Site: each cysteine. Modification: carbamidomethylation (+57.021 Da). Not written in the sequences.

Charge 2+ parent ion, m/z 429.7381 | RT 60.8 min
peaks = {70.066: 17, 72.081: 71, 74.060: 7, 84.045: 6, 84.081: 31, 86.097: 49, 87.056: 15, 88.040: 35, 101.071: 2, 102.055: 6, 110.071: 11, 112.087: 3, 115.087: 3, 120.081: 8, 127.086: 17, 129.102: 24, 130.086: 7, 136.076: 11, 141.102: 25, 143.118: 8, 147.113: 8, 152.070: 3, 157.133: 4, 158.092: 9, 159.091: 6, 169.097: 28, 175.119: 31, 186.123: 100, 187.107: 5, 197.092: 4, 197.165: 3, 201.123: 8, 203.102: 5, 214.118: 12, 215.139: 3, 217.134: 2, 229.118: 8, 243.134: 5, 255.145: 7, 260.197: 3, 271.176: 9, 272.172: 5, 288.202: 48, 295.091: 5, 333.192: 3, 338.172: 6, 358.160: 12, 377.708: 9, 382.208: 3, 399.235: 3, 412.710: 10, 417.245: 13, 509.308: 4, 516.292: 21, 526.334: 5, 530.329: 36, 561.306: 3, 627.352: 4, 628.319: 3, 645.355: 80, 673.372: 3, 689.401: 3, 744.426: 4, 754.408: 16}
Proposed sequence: NVDLEIR
ID confidence: very high
Close rivals: none found
Chemical formula: C36H63N11O13
Intensity explained: 62%
Bond coverage: 6 of 6
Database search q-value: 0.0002
What each peak is: 186.123 (a(2)), 645.355 (y(5)), 72.081 (imm. V), 86.097 (imm. L/I), 288.202 (y(2)), 530.329 (y(4)), 88.040 (imm. D), 175.119 (y(1)), 87.056 (a(1)), 417.245 (y(3)), 214.118 (b(2)), 358.160 (internal DLE), 271.176 (y(2)-NH3), 158.092 (y(1)-NH3), 201.123 (internal DL-CO), 229.118 (internal DL), 102.055 (imm. E), 84.045 (imm. E-H2O), 243.134 (internal LE), 744.426 (y(6)), 197.092 (b(2)-NH3), 399.235 (y(3)-H2O), 112.087 (imm. R-NH3), 215.139 (internal LE-CO)

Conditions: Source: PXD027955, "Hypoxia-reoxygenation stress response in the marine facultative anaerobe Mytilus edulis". The origin of the sample is Mytilus edulis. Protein cleavage by trypsin. Instrument for these spectra: Q Exactive.